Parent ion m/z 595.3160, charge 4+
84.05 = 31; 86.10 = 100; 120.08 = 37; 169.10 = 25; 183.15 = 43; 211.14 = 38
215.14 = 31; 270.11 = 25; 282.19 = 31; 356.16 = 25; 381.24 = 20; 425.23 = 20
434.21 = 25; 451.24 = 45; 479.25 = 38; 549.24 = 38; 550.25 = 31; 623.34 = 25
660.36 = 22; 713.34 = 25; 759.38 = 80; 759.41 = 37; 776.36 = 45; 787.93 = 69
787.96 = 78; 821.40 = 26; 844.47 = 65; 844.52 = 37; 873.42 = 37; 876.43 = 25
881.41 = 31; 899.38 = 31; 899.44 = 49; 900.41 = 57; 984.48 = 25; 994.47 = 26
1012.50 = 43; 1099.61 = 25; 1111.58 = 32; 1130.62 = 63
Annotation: 434.21 y4, 549.24 y5, 759.38 y7, 873.42 y8, 1099.61 y10, 479.25 b4, 713.34 b6, 899.44 b8, 1012.50 b9, 1111.58 b10, 881.41 b8-H2O, 994.47 b9-H2O, 86.10 L/I immonium, 120.08 F immonium
Candidate: IDHLSFGELVPAIINPLDGTEK
Probability correct: 90%
Lower-ranked matches: none close
PTMs: none; Elemental formula: C108H172N26O34; Calculated mass: 2377.2529 Da; Mass error: -7.6 ppm; Explained intensity: 38%; Cleavages seen: 10 of 21; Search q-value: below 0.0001; Source protein: Endoplasmic reticulum-Golgi intermediate compartment protein 2 (ERGIC2, Q96RQ1); Location: 217-238; Precursor neutral mass: 2377.235 Da

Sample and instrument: Biological source: Homo sapiens. The sample: strain: 201B7 induced pluripotent stem cell line (passage 32); material: cell lysate tryptic digest. Cleaved with trypsin. Instrument used: TripleTOF 5600.